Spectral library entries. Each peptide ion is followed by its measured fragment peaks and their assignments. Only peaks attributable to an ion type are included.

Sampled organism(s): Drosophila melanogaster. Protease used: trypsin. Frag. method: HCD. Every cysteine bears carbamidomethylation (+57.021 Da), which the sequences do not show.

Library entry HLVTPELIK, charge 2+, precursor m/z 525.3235
110.072 744 Imm-H
129.103 999 y1-18
130.087 403 y1-17
147.113 647 y1
223.156 437 a2
251.151 476 b2
260.198 165 y2
599.378 206 y5
677.365 169 b6
790.453 173 b7
799.494 274 y7
Chance of being right: 0.99

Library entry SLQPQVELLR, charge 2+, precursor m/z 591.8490
101.072 370 Imm-Q
102.056 47 Imm-E
173.129 463 a2
175.119 162 y1
201.124 219 b2
325.189 47 internal PQV
401.290 47 y3
427.760 53 y7^2+
482.785 88 y8-18^2+
530.332 78 y4
629.402 95 y5
757.460 58 y6
854.513 999 y7
965.541 59 y8-17
982.578 64 y8
Chance of being right: 0.99

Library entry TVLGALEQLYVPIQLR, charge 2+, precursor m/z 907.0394
101.072 54 Imm-Q
136.076 101 Imm-Y
173.129 213 a2
175.120 127 y1
197.129 49 internal VP
201.124 238 b2
213.160 67 internal VL
242.151 168 internal QL
243.135 51 internal LE
296.198 47 b3-18
339.204 52 internal PIQ
353.182 57 internal LEQ-18
355.234 56 internal IQL
371.194 74 internal LEQ
414.272 63 a5
416.262 68 y3
424.256 198 b5-18
442.267 95 b5
484.279 48 internal LEQL
537.340 78 b6-18
609.375 70 y5-17
626.401 999 y5
666.383 76 b7-18
725.471 304 y6
888.535 723 y7
925.541 51 b9
1001.618 336 y8
1129.676 319 y9
1258.720 336 y10
1371.809 211 y11
1499.862 107 y13
Chance of being right: 0.99

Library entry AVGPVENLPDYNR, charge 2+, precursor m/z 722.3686
127.087 72 internal GP-28
136.076 59 Imm-Y
143.119 191 a2
155.082 201 internal GP
169.134 144 internal PV-28
171.114 103 b2
175.120 92 y1
197.129 76 internal PV
228.135 66 b3
254.151 163 internal VGP
326.172 62 internal PVE
383.194 53 internal GPVE
452.227 195 y3
553.300 66 b6
647.282 46 y5-17
664.308 999 y5
777.393 199 y6
891.435 391 y7
1002.468 47 y8-18
1003.459 44 y8-17
1020.479 447 y8
1119.549 105 y9
1216.602 72 y10
1273.620 134 y11
Chance of being right: 0.99

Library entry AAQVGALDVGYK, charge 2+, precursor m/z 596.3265
101.072 760 Imm-Q
115.087 162 a2
129.067 67 internal GA
129.103 694 y1-18
130.087 104 y1-17
136.076 79 Imm-Y
143.082 324 b2
147.113 194 y1
200.104 100 internal AQ
200.141 101 internal QV-28
228.135 71 internal QV
271.141 575 b3
310.178 90 y2
367.199 254 y3
370.210 63 b4
466.268 348 y4
516.282 108 y10-18^2+
581.296 171 y5
694.380 196 y6
765.419 157 y7
822.440 999 y8
921.509 465 y9
1032.544 100 y10-17
Chance of being right: 0.99